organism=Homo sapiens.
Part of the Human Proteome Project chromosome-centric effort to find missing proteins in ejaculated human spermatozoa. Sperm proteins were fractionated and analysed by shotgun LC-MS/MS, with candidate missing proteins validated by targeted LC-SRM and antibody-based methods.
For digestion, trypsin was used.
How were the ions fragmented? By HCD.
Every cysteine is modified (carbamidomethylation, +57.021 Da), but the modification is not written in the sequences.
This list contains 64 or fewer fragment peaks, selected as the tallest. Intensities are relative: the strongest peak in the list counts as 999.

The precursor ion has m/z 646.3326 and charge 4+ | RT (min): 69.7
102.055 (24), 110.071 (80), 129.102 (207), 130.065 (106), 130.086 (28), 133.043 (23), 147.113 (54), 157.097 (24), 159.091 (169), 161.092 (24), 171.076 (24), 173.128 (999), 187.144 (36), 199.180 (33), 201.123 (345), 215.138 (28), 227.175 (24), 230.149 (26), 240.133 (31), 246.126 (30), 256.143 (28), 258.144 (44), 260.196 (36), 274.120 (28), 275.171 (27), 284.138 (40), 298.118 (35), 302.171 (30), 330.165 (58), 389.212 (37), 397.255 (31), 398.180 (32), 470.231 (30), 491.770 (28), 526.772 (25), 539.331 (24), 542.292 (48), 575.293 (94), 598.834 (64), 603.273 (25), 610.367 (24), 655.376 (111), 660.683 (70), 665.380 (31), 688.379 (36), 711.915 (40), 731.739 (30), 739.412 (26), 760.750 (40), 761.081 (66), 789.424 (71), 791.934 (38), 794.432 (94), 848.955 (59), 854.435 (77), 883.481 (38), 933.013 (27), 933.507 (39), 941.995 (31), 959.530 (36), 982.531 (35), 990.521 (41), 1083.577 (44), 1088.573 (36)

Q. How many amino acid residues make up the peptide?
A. It contains 22 residues.

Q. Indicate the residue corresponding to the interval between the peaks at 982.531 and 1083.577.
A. A residue mass of 101.048, that of threonine (T), matches the observed gap of 101.046.

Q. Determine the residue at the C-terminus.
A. Lysine, symbol K.

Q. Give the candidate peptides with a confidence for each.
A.
1) SLEWSPWNCILLTKDEAAAHLK, 99%

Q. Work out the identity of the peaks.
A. 173.128 [a2] | 201.123 [b2] | 129.102 [y1-H2O] | 159.091 [imm(W)] | 655.376 [y12²⁺] | 110.071 [imm(H)] | 854.435 [y8] | 660.683 [y17³⁺] | 598.834 [y11²⁺] | 848.955 [y15²⁺] | 330.165 [b3] | 147.113 [y1] | 542.292 [y10²⁺] | 1083.577 [y10] | 990.521 [y17²⁺] | 284.138 [internal PW] | 711.915 [y13²⁺] | 791.934 [y14²⁺] | 260.196 [y2] | 187.144 [internal LT-CO] | 982.531 [y9] | 199.180 [internal IL-CO] | 398.180 [internal PWN] | 941.995 [y16²⁺] | 397.255 [y3] | 302.171 [a3] | 246.126 [internal WS-CO] | 274.120 [internal WS] | 256.143 [internal PW-CO] | 130.086 [y1-NH3] | 491.770 [y9²⁺] | 215.138 [internal LT] | 739.412 [y7] | 230.149 [internal TK] | 603.273 [b5] | 227.175 [internal IL] | 102.055 [imm(E)] | 539.331 [y5] | 610.367 [y6] | 133.043 [imm(C(cam))]
Probably mixed in: SLTSAEKVGEHILKEGLTIWNQK, 4+, precursor 646.11. Ions: 275.171 [y2] | 389.212 [y3] | 575.293 [y4] | 688.379 [y5] | 789.424 [y6] | 959.530 [y8] | 1088.573 [y9]